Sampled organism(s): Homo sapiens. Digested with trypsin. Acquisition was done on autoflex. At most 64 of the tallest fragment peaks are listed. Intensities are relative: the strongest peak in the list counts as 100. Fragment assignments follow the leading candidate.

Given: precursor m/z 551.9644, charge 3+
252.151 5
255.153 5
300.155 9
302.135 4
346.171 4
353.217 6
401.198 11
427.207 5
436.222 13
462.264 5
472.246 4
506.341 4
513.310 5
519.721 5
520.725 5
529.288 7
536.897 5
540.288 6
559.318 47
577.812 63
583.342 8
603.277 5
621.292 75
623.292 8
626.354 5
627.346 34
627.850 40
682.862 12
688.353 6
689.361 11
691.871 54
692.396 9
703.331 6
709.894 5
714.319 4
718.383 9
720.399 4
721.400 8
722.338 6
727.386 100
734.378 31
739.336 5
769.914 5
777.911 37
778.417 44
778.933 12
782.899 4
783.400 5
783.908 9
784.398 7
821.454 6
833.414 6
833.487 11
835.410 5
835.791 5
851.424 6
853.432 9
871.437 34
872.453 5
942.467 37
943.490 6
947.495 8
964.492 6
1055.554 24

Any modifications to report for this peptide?
Nope.

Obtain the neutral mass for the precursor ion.
1652.871 Da, from (m/z − 1.00728) × 3.

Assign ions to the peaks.
621.292 [y7]; 734.378 [y8]; 871.437 [y9]; 436.222 [y9 2+]; 942.467 [y10]; 1055.554 [y11]; 577.812 [y12 2+]; 627.346 [y13 2+]; 691.871 [y14 2+]; 727.386 [y15 2+]; 777.911 [y16 2+]; 401.198 [b4]; 346.171 [y3-NH3]; 603.277 [y7-H2O]; 853.432 [y9-H2O]; 427.207 [y9-H2O 2+]; 682.862 [y14-H2O 2+]; 718.383 [y15-H2O 2+]; 300.155 [internal AEV]; 302.135 [internal TAE]; 627.850 [y13 2+ isotope]; 778.417 [y16 2+ isotope]

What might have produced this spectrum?
VTAEVVLAHLGGGSTSR, probability 99%

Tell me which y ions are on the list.
y7, y8, y9, y10, y11, y12, y13, y14, y15 and y16.

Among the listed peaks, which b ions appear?
b4.

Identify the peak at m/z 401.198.
Identity of m/z 401.198: b4 - the first 4 residues (VTAE), charge 1+.

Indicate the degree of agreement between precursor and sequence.
Expected m/z 551.9688; deviation -8.0 ppm.